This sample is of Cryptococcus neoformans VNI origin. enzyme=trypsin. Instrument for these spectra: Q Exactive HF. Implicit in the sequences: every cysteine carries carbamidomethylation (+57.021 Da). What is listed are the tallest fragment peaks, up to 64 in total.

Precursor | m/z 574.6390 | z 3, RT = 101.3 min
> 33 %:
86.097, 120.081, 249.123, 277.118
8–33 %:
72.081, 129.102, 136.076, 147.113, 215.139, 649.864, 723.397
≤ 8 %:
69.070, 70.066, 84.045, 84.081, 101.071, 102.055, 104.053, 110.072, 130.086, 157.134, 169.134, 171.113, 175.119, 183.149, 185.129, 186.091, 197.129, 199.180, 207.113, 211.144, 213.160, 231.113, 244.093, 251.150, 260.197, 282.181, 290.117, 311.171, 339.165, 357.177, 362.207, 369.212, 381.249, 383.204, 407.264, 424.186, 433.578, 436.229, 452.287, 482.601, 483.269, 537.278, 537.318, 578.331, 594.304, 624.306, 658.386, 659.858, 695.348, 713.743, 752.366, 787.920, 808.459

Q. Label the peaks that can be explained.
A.
mz,ion
147.113,y1 +K
260.197,y2 +L
407.264,y3 +F
578.331,y5 +GN
649.864,y12++
433.578,y12+++
723.397,y13++ +F
482.601,y13+++
787.920,y14++ +E
277.118,b2 +FE
424.186,b3 +F
129.102,y1-H2O
130.086,y1-NH3
249.123,a2
157.134,internal AL-CO
171.113,internal LG
185.129,internal AL
383.204,internal PER
70.066,P immonium
84.045,E-H2O immonium
84.081,K-NH3 immonium
86.097,L/I immonium
102.055,E immonium
120.081,F immonium

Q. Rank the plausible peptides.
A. FEFPERPGALGNFLK
Match probability: 99%
Not ruled out: none close
Probably mixed in: ENIPVLAAYGASTFNR (3+, m/z 574.97): y1 175.119, b2 244.093, b3 357.177, y3 436.229, y4 537.278, y5 624.306, y6 695.348, y7 752.366, b8 808.459